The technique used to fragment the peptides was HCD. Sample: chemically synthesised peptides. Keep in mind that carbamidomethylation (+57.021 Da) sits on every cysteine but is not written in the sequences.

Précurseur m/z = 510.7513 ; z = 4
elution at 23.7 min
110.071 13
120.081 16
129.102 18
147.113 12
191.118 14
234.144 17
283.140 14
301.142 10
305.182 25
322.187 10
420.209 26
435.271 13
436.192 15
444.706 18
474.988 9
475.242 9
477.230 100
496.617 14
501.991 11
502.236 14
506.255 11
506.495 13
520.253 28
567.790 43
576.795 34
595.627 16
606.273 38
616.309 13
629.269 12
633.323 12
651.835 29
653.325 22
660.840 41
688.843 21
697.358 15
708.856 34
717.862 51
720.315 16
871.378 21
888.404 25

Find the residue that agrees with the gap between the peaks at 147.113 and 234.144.
The interval measures 87.031 and matches serine (S), residue mass 87.032.

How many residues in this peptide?
A total of 19 residues.

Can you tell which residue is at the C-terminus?
K, lysine.

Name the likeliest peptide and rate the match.
EKQCTAALHIPANEGDASK (0.99)

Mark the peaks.
y1 +K	147.113
y2 +S	234.144
y3 +A	305.182
y4 +D	420.209
y5 +G	477.230
y6 +E	606.273
y7 +N	720.315
y9 +PA	888.404
y9++	444.706
y14++	697.358
b9++	520.253
b10++ +I	576.795
b12++ +PA	660.840
b13++ +N	717.862
y1-H2O	129.102
y9-NH3	871.378
y9-NH3++	436.192
y13-NH3++	653.325
y14-NH3++	688.843
b5-H2O	629.269
b10-H2O++	567.790
b12-H2O++	651.835
b13-H2O++	708.856
precursor-NH3++++	506.495
internal PAN	283.140
internal ALH	322.187
internal ALHI	435.271
immonium H	110.071

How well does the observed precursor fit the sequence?
Calc. m/z 510.7508, error +0.9 ppm.

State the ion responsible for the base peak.
It is y5 at m/z 477.230: the last 5 residues (GDASK), charge 1+.

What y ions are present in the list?
y1, y2, y3, y4, y5, y6, y7, y9 and y14.

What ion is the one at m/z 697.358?
The annotation at m/z 697.358 is y14++, which stands for the last 14 residues (AALHIPANEGDASK), charge 2+.